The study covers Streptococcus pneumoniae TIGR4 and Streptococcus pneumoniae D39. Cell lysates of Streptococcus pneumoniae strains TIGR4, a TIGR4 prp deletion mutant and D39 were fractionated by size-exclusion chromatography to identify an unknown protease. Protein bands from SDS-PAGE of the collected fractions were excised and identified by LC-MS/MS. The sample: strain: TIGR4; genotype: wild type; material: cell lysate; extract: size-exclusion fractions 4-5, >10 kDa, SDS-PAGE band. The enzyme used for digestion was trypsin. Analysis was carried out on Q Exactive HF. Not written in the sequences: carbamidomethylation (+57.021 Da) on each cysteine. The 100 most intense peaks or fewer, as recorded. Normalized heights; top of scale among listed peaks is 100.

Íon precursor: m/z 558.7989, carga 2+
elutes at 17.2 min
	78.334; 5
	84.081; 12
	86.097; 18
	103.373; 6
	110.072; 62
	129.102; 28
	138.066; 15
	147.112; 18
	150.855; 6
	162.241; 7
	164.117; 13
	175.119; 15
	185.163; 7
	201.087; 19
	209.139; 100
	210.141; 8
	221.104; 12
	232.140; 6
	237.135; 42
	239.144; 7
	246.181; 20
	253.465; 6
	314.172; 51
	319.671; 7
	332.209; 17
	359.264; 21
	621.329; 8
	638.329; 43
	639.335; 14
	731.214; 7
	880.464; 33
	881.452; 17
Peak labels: 86.097 (imm(L/I)), 110.072 (imm(H)), 175.119 (y1), 209.139 (a2), 210.141 (a2 iso1), 237.135 (b2), 319.671 (y5++), 332.209 (b3-H2O), 638.329 (y5), 639.335 (y5 iso1), 880.464 (y7)
Best hit: HVLEPHQTR
Posterior probability: 90%
Modifications: none; Monoisotopic mass: 1115.5836 Da; Error: -0.3 ppm; Cleavages seen: 3 of 8; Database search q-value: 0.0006; From protein: Membrane protein insertase YidC 1 (yidC1, Q97NP5); Neutral mass: 1115.583 Da; Order taken from the database: H1-V2, L3-E4, P5-T8